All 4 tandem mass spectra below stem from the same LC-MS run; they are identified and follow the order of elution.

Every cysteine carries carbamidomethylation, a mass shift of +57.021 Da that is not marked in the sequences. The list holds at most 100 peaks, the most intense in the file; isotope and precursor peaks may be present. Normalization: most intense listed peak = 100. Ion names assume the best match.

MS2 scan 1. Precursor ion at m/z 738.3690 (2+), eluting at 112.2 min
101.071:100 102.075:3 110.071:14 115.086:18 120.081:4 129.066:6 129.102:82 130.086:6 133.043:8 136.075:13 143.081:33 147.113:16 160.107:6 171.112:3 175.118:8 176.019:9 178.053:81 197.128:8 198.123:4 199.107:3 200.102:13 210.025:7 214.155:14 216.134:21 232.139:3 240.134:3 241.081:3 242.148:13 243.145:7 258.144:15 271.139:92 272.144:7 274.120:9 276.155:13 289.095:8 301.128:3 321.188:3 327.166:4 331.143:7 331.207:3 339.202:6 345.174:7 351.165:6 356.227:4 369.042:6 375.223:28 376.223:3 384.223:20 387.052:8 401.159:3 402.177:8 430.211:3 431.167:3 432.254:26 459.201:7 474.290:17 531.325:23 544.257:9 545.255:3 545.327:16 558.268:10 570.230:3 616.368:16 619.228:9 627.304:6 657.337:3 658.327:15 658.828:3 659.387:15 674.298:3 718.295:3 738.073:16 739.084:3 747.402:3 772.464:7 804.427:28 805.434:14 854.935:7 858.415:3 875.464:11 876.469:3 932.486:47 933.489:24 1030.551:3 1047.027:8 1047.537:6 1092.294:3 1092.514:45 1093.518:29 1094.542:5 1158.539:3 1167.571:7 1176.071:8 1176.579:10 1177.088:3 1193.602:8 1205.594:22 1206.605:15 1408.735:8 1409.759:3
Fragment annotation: 101.071 = imm. Q | 271.139 = b3 | 129.102 = y1-H2O | 932.486 = y10 | 1092.514 = y11 | 143.081 = b2 | 1093.518 = y11 M+1 | 375.223 = y3 | 804.427 = y8 | 933.489 = y10 M+1 | 1205.594 = y12 | 384.223 = b4 | 115.086 = a2 | 474.290 = y4 | 545.327 = y5 | 147.113 = y1 | 616.368 = y6 | 658.327 = y13-H2O 2+ | 1206.605 = y12 M+1 | 258.144 = y2-H2O | 805.434 = y8 M+1 | 276.155 = y2 | 242.148 = internal AAV | 875.464 = y9 | 274.120 = internal MAA | 544.257 = b5 | 289.095 = internal CGA | 402.177 = internal QLC | 133.043 = imm. C(cam) | 331.143 = internal LCG | 459.201 = internal QLCG | 243.145 = a3 | 272.144 = b3 M+1 | 130.086 = y1-NH3 | 356.227 = a4 | 376.223 = y3 M+1 | 876.469 = y9 M+1 | 545.255 = b5 M+1 | 658.828 = y13-H2O 2+ M+1 | 102.075 = imm. Q M+1 | 747.402 = y7
Sequences that fit:
1. AAQLCGAGMAAVVEK 99%
Theoretical neutral mass: 1474.7272 Da; From protein: Hexokinase-1 (Hk1, P17710); Protein positions: 886-900; Protein's organism: Mus musculus

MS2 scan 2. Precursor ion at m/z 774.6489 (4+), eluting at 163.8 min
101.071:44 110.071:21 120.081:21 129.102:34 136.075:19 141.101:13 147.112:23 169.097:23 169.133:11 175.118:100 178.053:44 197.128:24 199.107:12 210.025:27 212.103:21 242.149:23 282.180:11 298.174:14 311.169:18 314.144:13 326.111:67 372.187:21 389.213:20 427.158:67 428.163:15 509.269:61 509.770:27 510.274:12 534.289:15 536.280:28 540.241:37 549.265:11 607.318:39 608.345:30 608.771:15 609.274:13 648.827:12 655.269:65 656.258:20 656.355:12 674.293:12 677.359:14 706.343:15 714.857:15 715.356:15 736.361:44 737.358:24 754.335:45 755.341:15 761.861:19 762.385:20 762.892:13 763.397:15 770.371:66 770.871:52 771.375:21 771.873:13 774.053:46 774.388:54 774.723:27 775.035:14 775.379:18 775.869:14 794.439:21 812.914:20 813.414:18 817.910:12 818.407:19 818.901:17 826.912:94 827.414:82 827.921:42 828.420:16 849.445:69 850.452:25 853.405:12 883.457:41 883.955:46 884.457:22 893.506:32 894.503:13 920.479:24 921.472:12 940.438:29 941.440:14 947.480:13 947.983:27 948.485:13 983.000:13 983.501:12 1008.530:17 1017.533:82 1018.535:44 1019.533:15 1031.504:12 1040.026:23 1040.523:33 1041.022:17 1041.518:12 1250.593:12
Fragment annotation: 826.912 = b15 2+ | 1017.533 = y10 | 827.414 = b15 2+ M+1 | 849.445 = y8 | 770.371 = b14 2+ | 509.269 = y10 2+ | 770.871 = b14 2+ M+1 | 883.955 = b16 2+ M+1 | 736.361 = y7 | 1018.535 = y10 M+1 | 101.071 = imm. Q | 827.921 = b15 2+ M+2 | 883.457 = b16 2+ | 607.318 = y6 | 129.102 = y1-H2O | 1040.523 = b19 2+ M+1 | 536.280 = y5 | 947.983 = b17 2+ M+1 | 509.770 = y10 2+ M+1 | 850.452 = y8 M+1 | 920.479 = y9 | 737.358 = y7 M+1 | 1040.026 = b19 2+ | 147.112 = y1 | 884.457 = b16 2+ M+2 | 120.081 = imm. F | 771.375 = b14 2+ M+2 | 372.187 = b3 | 389.213 = y4 | 761.861 = b14-NH3 2+ | 818.407 = b15-NH3 2+ | 1041.022 = b19 2+ M+2 | 818.901 = b15-NH3 2+ M+1 | 828.420 = b15 2+ M+3 | 706.343 = b13 2+ | 1019.533 = y10 M+2 | 983.000 = b18 2+ | 771.873 = b14 2+ M+3 | 948.485 = b17 2+ M+2 | 314.144 = internal QAN | 947.480 = b17 2+ | 817.910 = b15-H2O 2+ | 648.827 = b12 2+ | 983.501 = b18 2+ M+1 | 1031.504 = b19-NH3 2+ | 1041.518 = b19 2+ M+3 | 510.274 = y10 2+ M+2 | 282.180 = internal PAL
Sequences that fit:
1. KENPNANKGTLEDQIIQANPALEAFGNAK 99%
Theoretical neutral mass: 3094.5683 Da; From protein: Myosin-6 (Myh6, Q02566); Protein positions: 207-235; Protein's organism: Mus musculus

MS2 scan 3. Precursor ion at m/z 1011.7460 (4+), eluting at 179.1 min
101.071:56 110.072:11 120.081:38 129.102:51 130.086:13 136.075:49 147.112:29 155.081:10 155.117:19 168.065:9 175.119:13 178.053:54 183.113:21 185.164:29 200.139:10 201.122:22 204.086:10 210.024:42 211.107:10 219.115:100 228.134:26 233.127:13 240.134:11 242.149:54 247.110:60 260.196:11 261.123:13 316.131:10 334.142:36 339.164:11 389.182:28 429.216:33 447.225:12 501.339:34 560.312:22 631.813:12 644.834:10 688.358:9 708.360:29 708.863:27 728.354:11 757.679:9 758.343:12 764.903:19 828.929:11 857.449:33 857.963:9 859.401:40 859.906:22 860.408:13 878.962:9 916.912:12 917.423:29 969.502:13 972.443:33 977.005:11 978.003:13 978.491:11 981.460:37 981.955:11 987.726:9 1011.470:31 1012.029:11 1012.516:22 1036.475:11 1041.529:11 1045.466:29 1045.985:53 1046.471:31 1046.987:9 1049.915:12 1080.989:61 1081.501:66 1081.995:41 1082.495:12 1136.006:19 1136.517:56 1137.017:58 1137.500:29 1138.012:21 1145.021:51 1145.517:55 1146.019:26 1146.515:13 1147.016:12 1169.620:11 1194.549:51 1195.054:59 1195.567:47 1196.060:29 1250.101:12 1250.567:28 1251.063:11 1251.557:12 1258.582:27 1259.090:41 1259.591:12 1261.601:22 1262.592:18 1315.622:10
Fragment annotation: 219.115 = a2 | 1080.989 = y18 2+ | 247.110 = b2 | 1195.054 = y20 2+ M+1 | 1137.017 = y19-NH3 2+ M+1 | 101.071 = imm. Q | 1136.517 = y19-NH3 2+ | 1145.517 = y19 2+ M+1 | 242.149 = internal LQ | 1194.549 = y20 2+ | 129.102 = y1-H2O | 1145.021 = y19 2+ | 1259.090 = y21 2+ M+1 | 859.401 = y14 2+ | 334.142 = b3 | 501.339 = y4 | 972.443 = y16-NH3 2+ | 429.216 = b4-H2O | 1045.466 = y17 2+ | 708.360 = b12 2+ | 147.112 = y1 | 708.863 = b12 2+ M+1 | 1258.582 = y21 2+ | 1146.019 = y19 2+ M+2 | 228.134 = internal QV | 859.906 = y14 2+ M+1 | 201.122 = internal SL | 1261.601 = y10 | 560.312 = b5 | 183.113 = b2-CH4SO | 764.903 = b13 2+ | 1136.006 = y19-H2O 2+ | 860.408 = y14 2+ M+2 | 1146.515 = y19 2+ M+3 | 130.086 = y1-NH3 | 978.003 = b17 2+ | 969.502 = b17-NH3 2+ | 916.912 = y15 2+ | 1259.591 = y21 2+ M+2 | 447.225 = b4 | 260.196 = y2 | 1041.529 = b9-H2O | 1036.475 = y17-H2O 2+ | 828.929 = b14 2+ | 316.131 = b3-H2O | 200.139 = internal QV-CO | 688.358 = b6
Sequences that fit:
1. M(+15.99)VSLLQEKNDLQLQVQAEQDNLNDAEERCDQLIK 99%
Theoretical neutral mass: 4042.9576 Da

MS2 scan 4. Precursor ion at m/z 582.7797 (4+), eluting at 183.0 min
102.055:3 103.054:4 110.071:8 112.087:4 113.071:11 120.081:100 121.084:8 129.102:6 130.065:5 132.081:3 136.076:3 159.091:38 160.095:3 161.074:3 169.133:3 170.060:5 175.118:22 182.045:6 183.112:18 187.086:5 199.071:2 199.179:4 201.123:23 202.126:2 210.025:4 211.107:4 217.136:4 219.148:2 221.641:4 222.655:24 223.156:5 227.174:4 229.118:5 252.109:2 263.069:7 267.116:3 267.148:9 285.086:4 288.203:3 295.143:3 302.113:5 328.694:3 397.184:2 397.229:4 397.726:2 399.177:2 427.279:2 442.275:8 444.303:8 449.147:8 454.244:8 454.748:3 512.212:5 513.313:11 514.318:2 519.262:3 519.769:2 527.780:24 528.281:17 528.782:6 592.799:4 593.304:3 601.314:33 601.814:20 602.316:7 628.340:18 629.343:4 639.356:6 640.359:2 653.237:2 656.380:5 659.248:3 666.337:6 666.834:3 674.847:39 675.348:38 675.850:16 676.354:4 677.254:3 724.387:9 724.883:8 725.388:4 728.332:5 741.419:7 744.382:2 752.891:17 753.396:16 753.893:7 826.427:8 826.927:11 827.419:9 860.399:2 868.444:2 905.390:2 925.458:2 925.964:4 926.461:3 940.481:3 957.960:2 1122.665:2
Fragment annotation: 120.081 = imm. F | 674.847 = y10 2+ | 159.091 = imm. W | 675.348 = y10 2+ M+1 | 601.314 = y9 2+ | 527.780 = y8 2+ | 222.655 = y3 2+ | 201.123 = a2 | 175.118 = y1 | 601.814 = y9 2+ M+1 | 752.891 = y12 2+ | 528.281 = y8 2+ M+1 | 675.850 = y10 2+ M+2 | 753.396 = y12 2+ M+1 | 826.927 = y13 2+ M+1 | 267.148 = internal FF-CO | 724.387 = y11 2+ | 110.071 = imm. H | 454.244 = y7 2+ | 121.084 = imm. F M+1 | 444.303 = y3 | 826.427 = y13 2+ | 449.147 = internal WDM(+15.99) | 724.883 = y11 2+ M+1 | 263.069 = internal DM(+15.99) | 602.316 = y9 2+ M+2 | 753.893 = y12 2+ M+2 | 639.356 = y5-NH3 | 666.337 = y10-NH3 2+ | 528.782 = y8 2+ M+2 | 656.380 = y5 | 229.118 = b2 | 223.156 = y3 2+ M+1 | 302.113 = internal WD | 512.212 = b4-H2O | 211.107 = b2-H2O | 592.799 = y9-NH3 2+ | 676.354 = y10 2+ M+3 | 725.388 = y11 2+ M+2 | 112.087 = imm. R-NH3 | 160.095 = imm. W M+1 | 295.143 = internal FF | 666.834 = y10-NH3 2+ M+1 | 659.248 = b5-H2O | 328.694 = y5 2+ | 102.055 = a1 | 454.748 = y7 2+ M+1 | 519.262 = y8-NH3 2+ | 593.304 = y9-NH3 2+ M+1 | 677.254 = b5 | 399.177 = internal FNH | 427.279 = y3-NH3 | 744.382 = y12-NH3 2+ | 397.184 = b3-H2O | 640.359 = y5-NH3 M+1 | 252.109 = internal NH | 202.126 = a2 M+1
Sequences that fit:
1. EVWDM(+15.99)FGVFFFNHPDLRR 99%
Theoretical neutral mass: 2327.0946 Da; From protein: NADH dehydrogenase [ubiquinone] iron-sulfur protein 3, mitochondrial (Ndufs3, Q9DCT2); Protein positions: 168-185; Protein's organism: Mus musculus

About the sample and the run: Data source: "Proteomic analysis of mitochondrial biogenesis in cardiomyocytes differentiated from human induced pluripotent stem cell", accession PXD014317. The study covers Homo sapiens and Mus musculus. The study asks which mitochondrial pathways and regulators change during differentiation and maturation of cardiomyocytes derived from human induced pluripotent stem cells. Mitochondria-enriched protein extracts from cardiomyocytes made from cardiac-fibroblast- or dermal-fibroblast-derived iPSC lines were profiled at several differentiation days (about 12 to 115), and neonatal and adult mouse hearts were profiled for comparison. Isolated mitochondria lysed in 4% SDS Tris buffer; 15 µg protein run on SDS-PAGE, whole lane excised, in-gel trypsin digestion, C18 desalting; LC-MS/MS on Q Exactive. The sample: material: heart; time: adult (90 days); extract: mitochondria-enriched protein extract. Protein digestion was performed with trypsin. Instrument = Q Exactive.